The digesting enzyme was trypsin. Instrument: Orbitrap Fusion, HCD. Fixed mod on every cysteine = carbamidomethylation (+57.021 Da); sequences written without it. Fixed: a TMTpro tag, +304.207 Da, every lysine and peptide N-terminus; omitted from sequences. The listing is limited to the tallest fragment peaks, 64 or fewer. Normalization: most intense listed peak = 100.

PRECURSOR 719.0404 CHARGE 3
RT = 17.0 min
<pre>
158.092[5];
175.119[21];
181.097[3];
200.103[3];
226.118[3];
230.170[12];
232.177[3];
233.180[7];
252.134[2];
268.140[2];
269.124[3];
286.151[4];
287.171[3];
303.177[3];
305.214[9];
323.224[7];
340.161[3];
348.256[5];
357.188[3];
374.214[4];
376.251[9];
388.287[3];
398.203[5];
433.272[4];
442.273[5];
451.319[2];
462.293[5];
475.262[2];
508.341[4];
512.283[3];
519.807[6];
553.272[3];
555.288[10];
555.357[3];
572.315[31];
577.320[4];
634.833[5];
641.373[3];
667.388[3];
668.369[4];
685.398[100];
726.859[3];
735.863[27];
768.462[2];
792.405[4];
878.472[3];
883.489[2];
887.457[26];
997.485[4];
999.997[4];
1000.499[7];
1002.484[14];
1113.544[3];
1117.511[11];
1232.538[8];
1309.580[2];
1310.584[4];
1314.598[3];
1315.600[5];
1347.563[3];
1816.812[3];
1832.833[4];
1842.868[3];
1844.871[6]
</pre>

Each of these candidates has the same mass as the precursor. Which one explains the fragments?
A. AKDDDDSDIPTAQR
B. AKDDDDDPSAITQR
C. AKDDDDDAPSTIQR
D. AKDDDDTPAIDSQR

The answer is A. The counts of b and y ions that match are 18 for A, 12 for B, 12 for C and 12 for D.

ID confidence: 0.99
Fragment assignments:
- y1-17, 158.092
- y1, 175.119
- int(AQ), 200.103
- y2-17, 286.151
- y2, 303.177
- intact tag, 305.214
- a1, 348.256
- y3-17, 357.188
- y3, 374.214
- b1, 376.251
- int(PTAQ), 398.203
- b3^2+, 462.293
- y4, 475.262
- b4^2+, 519.807
- y5-17, 555.288
- y5, 572.315
- b5^2+, 577.320
- b6^2+, 634.833
- y6-18, 667.388
- y6-17, 668.369
- y6, 685.398
- b8-18^2+, 726.859
- b8^2+, 735.863
- b9^2+, 792.405
- y8, 887.457
- y9, 1002.484
- y10, 1117.511
- y11, 1232.538
- y12, 1347.563